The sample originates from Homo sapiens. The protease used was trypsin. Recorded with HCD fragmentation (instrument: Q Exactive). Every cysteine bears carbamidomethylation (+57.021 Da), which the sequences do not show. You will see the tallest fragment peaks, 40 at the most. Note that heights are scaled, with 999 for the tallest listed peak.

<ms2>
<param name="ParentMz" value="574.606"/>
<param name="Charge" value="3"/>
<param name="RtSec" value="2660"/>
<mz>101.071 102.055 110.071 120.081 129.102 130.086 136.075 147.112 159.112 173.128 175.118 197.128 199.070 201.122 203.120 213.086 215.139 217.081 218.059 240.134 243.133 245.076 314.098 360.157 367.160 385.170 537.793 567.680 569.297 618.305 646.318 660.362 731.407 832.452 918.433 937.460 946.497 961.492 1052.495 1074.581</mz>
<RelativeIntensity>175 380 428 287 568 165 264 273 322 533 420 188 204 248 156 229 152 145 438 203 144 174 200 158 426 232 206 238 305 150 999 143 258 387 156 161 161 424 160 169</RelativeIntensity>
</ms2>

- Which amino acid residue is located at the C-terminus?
  Arginine (R).

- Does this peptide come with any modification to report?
  No, nothing to report.

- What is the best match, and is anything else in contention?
  EDSVGCLETAEEVKR [99%]

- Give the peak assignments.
  102.06 a1 | 175.12 y1 | 217.08 a2 | 245.08 b2 | 314.10 b3-H2O | 537.79 y9++ | 646.32 y11++ | 660.36 y5 | 731.41 y6 | 832.45 y7 | 961.49 y8 | 1074.58 y9

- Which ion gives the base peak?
  m/z: 646.318 | Ion: y11++ | Description: the last 11 residues (GCLETAEEVKR), charge 2+

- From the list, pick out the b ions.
  b2.